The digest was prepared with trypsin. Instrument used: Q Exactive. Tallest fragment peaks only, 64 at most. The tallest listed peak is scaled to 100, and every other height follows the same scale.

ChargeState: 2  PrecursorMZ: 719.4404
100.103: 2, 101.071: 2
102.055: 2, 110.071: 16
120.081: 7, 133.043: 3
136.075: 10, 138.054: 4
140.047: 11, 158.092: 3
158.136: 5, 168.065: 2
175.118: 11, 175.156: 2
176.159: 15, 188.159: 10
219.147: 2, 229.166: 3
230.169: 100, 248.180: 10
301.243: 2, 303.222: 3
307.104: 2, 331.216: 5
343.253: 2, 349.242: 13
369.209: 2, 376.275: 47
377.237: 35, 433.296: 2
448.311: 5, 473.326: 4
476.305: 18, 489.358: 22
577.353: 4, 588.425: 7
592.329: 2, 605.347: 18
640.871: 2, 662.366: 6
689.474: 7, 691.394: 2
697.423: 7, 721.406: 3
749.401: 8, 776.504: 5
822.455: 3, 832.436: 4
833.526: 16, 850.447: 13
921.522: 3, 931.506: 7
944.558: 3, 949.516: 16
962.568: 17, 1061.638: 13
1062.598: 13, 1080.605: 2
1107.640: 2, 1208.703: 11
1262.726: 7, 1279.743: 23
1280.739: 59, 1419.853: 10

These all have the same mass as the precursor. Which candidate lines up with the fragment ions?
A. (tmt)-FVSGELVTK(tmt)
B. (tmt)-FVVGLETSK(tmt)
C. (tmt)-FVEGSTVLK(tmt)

C, sequence (tmt)-FVEGSTVLK(tmt). Looking at matched b and y ions, we get 8 for A, 6 for B and 16 for C.

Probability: 99%
Fragment assignments: [(376.275, "y1"), (489.358, "y2"), (588.425, "y3"), (689.474, "y4"), (776.504, "y5"), (833.526, "y6"), (962.568, "y7"), (1061.638, "y8"), (377.237, "b1"), (476.305, "b2"), (605.347, "b3"), (662.366, "b4"), (749.401, "b5"), (850.447, "b6"), (949.516, "b7"), (1062.598, "b8"), (944.558, "y7-H2O"), (832.436, "b6-H2O"), (931.506, "b7-H2O"), (349.242, "a1"), (448.311, "a2"), (577.353, "a3"), (721.406, "a5"), (822.455, "a6"), (921.522, "a7"), (102.055, "E immonium"), (120.081, "F immonium"), (230.169, "cleaved tag")]